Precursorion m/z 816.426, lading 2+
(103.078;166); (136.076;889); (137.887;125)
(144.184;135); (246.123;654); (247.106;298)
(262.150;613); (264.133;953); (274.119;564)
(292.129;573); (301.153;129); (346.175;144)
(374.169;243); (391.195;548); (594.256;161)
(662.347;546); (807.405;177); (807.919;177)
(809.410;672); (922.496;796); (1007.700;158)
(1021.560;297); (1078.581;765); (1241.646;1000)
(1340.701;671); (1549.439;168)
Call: QYVYGVLFSLAESR (99%)
Bonds covered: 9 of 13; From protein: Constitutive coactivator of PPAR-gamma-like protein 1 (FAM120A, Q9NZB2); Position in protein: 607-620; Species: Homo sapiens; Precursor neutral mass: 1630.837 Da; Residues the ladder does not order: Q1-Y2, S9-A11, S13-R14
Fragment matches: 136.076 imm(Y), 262.150 y2, 264.133 a2, 274.119 b2-18, 292.129 b2, 374.169 b3-17, 391.195 b3, 594.256 b5-17, 662.347 y6, 807.405 p-18^2, 809.410 y7, 922.496 y8, 1021.560 y9, 1078.581 y10, 1241.646 b11, 1340.701 y12

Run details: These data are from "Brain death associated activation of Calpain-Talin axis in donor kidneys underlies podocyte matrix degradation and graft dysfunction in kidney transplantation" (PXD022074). Source species: Homo sapiens. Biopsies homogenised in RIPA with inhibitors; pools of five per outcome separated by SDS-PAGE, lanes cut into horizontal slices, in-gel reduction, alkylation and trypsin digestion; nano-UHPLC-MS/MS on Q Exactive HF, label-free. Experimental condition: run type: fraction series; material: kidney cortex biopsy, pooled; fraction: gel slice 06. Digestion was done with trypsin. What were the spectra measured on? Q Exactive HF.